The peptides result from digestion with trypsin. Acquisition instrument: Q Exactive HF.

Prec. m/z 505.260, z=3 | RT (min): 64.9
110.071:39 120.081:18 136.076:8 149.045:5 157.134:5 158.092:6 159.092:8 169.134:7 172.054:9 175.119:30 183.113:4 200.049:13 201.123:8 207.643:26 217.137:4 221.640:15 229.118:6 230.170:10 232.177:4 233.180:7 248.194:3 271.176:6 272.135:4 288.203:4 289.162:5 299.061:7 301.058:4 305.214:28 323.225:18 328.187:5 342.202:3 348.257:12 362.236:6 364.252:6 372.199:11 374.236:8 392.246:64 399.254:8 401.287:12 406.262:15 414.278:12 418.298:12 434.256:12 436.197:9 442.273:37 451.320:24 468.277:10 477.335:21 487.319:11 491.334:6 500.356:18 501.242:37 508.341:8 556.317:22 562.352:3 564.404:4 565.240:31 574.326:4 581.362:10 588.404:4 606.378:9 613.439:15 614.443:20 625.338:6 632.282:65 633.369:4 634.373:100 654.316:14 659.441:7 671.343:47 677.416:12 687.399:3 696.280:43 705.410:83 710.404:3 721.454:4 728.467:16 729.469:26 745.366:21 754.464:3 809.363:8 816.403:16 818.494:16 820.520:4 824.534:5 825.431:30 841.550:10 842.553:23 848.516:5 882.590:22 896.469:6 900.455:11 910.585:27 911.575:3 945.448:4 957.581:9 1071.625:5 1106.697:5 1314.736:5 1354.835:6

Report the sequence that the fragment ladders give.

The precursor at m/z 505.260, charge 3+, has a neutral mass of 1512.758 Da.

Start at 19.018 (water plus a proton) and follow the y series from the C-terminus:
y1 175.119: +156.101 = R
y2 289.162: +114.043 = N
y3 436.197: +147.035 = M(+15.99)
y4 565.240: +129.043 = E
y5 696.280: +131.040 = M
y6 809.363: +113.083 = L/I
Taking the last y ion from MH+ leaves 704.40 = a stretch that the mass alone does not identify

b series, N-terminal end first, starting from the mass of a proton (1.007):
b1 392.246: +391.239 = S with the terminal +304.21
b3 634.373: +242.127 = maybe E + L/I; order not shown
b4 705.410: +71.037 = A
b5 818.494: +113.084 = L/I

These singly charged ions give only part of the sequence: (tmtpro)-S[242.127]ALMEM(ox)NR. Read L as L or I.

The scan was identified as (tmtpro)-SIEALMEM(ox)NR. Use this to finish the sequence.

The gap of 242.127 is IE, calculated 242.127.
The whole peptide comes to 1512.760 Da, against 1512.758 measured.

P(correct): 0.99
Matched peaks:
y(1)-17 158.09
y(1) 175.12
y(2)-17 272.14
y(2) 289.16
cleaved tag 305.21
a(1) 364.25
y(3)-64 372.20
b(1) 392.25
y(3) 436.20
a(2) 477.34
b(2)-18 487.32
y(4)-64 501.24
y(4) 565.24
a(3) 606.38
y(5)-64 632.28
b(3) 634.37
a(4) 677.42
b(4)-18 687.40
y(5) 696.28
b(4) 705.41
y(6)-64 745.37
y(6) 809.36
y(7)-64 816.40
b(5) 818.49
y(8)-64 945.45